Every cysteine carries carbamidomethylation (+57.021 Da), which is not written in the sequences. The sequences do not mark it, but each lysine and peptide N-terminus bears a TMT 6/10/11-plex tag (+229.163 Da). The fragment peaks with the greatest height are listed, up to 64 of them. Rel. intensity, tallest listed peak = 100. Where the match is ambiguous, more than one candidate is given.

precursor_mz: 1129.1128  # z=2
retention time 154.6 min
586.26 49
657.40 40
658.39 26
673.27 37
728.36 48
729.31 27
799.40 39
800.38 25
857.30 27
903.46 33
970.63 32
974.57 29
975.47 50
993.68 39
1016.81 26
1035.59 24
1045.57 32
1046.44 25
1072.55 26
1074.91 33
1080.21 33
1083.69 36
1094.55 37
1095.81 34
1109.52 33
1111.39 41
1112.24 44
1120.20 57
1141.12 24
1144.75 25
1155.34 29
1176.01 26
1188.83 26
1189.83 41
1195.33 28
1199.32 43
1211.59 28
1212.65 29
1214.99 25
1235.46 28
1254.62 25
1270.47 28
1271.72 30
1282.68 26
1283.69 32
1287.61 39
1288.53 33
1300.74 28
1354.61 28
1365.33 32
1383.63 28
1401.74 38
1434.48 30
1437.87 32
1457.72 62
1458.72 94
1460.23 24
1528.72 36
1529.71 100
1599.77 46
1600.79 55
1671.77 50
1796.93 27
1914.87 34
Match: LNEAAAGLNQ[+0.9840]AATELVQASR (0.55); else LNEAAAGLNQAATELVQASR at M+1 (0.10); else anything else (0.35)
Either deamidation, or the instrument picked a heavier isotope.
Peak labels (first sequence): y6 at 673.27 | y8 at 903.46 | y9 at 974.57 | y10 at 1045.57 | y13 at 1401.74 | y14 at 1458.72 | y15 at 1529.71 | y16 at 1600.79 | y17 at 1671.77 | y19 at 1914.87 | b3 at 586.26 | b4 at 657.40 | b5 at 728.36 | b6 at 799.40 | b9 at 1083.69 | b10 at 1212.65 | b11 at 1283.69 | b12 at 1354.61 | b16 at 1796.93 | y13-18 at 1383.63 | precursor-18^2 at 1120.20 | b5 M+1 at 729.31 | b6 M+1 at 800.38 | y10 M+1 at 1046.44

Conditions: The specimen is from Homo sapiens. Protease used: trypsin. MS instrument: Orbitrap Fusion | fragmentation: CID. Expect fragment mass errors of up to 0.5 m/z.